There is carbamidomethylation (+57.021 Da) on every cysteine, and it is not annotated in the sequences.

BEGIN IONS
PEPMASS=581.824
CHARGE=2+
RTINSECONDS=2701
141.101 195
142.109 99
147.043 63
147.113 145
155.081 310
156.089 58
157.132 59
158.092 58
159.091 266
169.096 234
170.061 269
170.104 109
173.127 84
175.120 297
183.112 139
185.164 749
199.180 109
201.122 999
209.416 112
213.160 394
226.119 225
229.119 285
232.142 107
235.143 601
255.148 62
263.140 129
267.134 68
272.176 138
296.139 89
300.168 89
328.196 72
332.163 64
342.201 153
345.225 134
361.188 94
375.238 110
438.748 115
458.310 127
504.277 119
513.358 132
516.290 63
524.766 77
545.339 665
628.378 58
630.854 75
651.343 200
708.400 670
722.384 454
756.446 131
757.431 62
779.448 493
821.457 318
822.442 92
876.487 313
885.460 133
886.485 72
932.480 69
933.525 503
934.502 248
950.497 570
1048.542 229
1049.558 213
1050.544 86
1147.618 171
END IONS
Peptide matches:
  LVEVAFESLR: 90%
Molecular formula: C53H87N13O16 | Explained intensity: 28% | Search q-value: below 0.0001 | Precursor neutral mass: 1161.633 Da | Order not shown by the fragments: S8-L9
Identified fragments: 158.092 (y1-NH3); 175.120 (y1); 185.164 (a2); 213.160 (b2); 342.201 (b3); 375.238 (y3); 504.277 (y4); 516.290 (y9-H2O²⁺); 651.343 (y5); 722.384 (y6); 821.457 (y7); 932.480 (y8-H2O); 950.497 (y8); 1049.558 (y9)

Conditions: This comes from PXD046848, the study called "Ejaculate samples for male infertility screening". Organism(s): Homo sapiens. Recorded for this sample: material: spermatozoa; clinical group: healthy normozoospermic fertile. Digestion enzyme: trypsin. Recorded on Q Exactive HF.